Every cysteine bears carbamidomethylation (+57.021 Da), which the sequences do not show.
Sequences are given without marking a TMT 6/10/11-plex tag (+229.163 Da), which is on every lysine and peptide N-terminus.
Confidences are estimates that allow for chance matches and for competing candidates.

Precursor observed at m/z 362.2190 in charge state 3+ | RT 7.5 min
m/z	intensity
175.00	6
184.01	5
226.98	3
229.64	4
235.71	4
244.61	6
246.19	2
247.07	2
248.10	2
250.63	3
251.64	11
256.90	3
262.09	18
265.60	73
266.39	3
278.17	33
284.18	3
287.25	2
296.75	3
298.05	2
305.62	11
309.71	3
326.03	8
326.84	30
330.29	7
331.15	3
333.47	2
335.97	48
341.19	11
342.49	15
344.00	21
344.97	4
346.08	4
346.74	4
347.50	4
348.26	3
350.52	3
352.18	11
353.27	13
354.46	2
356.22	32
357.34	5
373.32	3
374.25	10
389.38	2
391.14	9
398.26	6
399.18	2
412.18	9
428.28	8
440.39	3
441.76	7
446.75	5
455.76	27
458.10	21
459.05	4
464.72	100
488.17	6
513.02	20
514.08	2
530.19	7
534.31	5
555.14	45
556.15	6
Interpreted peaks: y1 (175.00) | y2 (262.09) | y4 (458.10) | y5 (555.14) | y5^2+ (278.17) | b2 (374.25) | b3 (530.19) | b3^2+ (265.60) | b6^2+ (412.18) | b7^2+ (455.76) | y3-NH3 (344.00) | y4 isotope (459.05) | y5 isotope (556.15)
Top candidate: GSRPPVSR - 98%
Mods: only the fixed ones
Intensity explained: 38%
Bonds covered: 5 of 7
From protein: Echinoderm microtubule-associated protein-like 5 (Eml5, Q8BQM8)
Position in protein: 1341-1348
Residues whose order the peaks leave open: G1-S2, P5-V6

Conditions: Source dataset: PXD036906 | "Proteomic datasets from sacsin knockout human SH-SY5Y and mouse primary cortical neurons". Taxonomy: Mus musculus. The digest was prepared with trypsin. Frag. method: CID. Fragment tolerance: 0.5 m/z.